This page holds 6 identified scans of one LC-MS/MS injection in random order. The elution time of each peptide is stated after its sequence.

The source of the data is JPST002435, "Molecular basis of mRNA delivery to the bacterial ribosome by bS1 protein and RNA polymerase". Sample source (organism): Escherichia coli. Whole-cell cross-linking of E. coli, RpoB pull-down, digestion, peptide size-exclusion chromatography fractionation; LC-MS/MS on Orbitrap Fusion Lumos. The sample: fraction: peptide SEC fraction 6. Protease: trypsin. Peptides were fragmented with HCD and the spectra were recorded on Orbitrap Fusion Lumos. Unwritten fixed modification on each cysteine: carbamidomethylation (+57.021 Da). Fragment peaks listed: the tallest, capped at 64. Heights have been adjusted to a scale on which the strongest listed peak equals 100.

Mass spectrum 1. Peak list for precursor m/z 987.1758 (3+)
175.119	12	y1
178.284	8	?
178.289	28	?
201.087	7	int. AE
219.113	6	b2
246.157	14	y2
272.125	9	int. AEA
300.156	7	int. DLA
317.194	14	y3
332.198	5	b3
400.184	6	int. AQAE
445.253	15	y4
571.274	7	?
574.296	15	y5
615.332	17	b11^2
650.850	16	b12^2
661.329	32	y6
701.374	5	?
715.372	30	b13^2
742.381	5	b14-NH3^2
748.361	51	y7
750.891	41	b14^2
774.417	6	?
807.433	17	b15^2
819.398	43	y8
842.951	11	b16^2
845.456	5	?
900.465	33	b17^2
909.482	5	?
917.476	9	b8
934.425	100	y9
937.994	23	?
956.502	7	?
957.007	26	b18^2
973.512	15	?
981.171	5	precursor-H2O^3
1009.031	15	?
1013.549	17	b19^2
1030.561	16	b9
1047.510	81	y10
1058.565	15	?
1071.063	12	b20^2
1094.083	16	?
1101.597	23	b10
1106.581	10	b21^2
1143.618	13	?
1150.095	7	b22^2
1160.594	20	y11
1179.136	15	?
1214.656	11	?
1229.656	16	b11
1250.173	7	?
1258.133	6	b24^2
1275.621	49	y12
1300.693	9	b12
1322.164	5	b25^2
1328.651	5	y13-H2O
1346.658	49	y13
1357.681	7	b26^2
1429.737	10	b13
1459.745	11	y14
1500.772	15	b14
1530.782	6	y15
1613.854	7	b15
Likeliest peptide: AFLNDKLDLAQAEAIADLIDASSEQAAR, almost certain, 99%
RT: 71.7 min

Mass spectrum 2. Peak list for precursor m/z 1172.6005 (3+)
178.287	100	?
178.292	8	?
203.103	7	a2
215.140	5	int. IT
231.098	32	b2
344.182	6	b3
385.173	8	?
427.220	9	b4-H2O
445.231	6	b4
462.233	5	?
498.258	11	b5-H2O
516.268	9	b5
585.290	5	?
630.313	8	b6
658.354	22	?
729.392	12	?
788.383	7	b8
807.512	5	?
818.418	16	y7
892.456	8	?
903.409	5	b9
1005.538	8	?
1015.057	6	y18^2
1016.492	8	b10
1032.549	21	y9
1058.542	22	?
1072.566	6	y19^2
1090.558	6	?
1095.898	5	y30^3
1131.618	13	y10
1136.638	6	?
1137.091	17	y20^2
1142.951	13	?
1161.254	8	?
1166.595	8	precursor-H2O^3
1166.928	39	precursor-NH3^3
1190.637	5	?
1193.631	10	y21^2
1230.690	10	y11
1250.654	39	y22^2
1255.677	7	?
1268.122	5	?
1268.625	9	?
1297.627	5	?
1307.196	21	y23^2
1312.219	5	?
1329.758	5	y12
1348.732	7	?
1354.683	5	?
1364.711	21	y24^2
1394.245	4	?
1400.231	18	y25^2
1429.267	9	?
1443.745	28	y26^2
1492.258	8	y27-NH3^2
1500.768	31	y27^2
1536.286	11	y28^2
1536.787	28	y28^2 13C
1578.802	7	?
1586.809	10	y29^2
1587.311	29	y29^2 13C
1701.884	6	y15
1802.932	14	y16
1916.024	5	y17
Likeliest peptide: TEITANSADINLEDLITQEDVVVTLSHQGYVK, almost certain, 99%
RT: 66.3 min

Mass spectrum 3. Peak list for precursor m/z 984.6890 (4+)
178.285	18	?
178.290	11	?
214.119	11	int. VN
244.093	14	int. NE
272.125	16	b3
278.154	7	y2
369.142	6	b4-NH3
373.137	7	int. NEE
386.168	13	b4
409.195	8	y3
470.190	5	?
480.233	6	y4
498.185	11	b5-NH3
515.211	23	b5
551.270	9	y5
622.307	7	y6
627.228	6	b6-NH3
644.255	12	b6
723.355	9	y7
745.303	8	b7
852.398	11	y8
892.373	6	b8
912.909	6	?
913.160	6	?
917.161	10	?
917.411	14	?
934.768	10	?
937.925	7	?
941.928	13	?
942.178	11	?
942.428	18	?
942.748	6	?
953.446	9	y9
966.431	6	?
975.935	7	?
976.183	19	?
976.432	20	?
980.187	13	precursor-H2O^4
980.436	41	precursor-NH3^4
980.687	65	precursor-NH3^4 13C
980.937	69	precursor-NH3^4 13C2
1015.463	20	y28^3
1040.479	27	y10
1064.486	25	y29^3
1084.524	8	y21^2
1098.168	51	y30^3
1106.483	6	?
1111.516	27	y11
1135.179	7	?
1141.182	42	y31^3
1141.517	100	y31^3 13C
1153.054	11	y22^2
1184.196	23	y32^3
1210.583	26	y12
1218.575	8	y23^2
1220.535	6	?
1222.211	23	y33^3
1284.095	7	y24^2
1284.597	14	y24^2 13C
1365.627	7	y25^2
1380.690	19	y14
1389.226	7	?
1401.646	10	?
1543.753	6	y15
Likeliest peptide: GDVNEETFNEAYMMHTTTSPHYGIVASTETAAAMMK, almost certain, 99%
RT: 34.1 min

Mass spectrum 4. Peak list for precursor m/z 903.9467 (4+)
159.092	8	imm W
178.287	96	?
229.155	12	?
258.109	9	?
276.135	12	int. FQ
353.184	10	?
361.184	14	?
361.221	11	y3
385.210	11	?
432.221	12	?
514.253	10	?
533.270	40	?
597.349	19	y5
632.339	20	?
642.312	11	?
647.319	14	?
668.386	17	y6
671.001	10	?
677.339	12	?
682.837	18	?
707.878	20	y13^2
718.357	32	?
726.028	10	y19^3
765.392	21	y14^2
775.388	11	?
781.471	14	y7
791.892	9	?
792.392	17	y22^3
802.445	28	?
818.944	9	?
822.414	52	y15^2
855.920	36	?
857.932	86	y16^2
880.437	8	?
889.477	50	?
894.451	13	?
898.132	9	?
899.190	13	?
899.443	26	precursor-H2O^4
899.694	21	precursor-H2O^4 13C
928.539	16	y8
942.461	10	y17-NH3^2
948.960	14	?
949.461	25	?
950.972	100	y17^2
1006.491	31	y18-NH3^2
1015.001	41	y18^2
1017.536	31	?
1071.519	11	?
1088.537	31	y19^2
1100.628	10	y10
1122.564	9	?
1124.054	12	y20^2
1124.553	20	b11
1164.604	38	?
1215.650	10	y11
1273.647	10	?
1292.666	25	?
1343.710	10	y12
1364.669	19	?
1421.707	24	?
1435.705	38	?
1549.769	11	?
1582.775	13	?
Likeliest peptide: AGLDAM(ox)VAHIENGAAFQWANDAQDTAFLAHVVSR, highly likely, 90%
RT: 72.5 min

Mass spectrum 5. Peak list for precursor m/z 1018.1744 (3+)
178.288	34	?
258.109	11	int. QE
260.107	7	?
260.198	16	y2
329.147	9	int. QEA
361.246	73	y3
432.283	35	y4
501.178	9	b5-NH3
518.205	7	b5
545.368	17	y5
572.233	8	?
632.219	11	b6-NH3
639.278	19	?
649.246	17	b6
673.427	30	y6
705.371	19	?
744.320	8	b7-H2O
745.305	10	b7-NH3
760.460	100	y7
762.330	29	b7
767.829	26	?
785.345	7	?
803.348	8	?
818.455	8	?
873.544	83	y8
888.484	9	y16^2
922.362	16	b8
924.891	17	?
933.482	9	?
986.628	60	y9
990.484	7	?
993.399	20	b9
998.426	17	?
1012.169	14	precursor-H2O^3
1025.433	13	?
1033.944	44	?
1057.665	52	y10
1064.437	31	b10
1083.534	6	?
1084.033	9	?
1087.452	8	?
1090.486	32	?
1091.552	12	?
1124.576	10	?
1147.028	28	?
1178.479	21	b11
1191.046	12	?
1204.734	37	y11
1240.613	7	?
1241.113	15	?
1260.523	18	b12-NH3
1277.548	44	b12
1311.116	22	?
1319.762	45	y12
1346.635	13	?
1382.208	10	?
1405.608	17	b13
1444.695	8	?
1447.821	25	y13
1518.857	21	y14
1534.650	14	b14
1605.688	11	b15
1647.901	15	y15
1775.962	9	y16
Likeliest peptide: QTGCAMLCAANVQEAQDFALISQIATLK, almost certain, 99%
RT: 75.0 min

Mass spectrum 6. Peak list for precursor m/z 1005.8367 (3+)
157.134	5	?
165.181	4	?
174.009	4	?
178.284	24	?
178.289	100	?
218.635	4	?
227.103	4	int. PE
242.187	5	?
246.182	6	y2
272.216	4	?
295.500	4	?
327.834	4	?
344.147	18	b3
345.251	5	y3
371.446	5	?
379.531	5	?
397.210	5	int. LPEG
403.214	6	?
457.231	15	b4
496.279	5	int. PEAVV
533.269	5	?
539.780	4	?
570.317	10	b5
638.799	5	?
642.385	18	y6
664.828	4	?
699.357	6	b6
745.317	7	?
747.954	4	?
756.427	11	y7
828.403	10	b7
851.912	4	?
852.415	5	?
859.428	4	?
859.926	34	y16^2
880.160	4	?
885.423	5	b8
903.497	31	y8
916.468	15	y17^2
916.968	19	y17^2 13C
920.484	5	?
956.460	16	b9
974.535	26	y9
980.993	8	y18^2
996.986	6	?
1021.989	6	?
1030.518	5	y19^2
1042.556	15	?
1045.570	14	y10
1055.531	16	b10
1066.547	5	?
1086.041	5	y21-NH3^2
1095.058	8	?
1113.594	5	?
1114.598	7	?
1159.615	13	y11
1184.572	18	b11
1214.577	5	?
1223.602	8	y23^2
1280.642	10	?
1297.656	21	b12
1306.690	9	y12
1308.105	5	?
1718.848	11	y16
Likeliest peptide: DDLLLEEGAVELPEGEFNAAFNPEAVVK, almost certain, 99%
RT: 86.9 min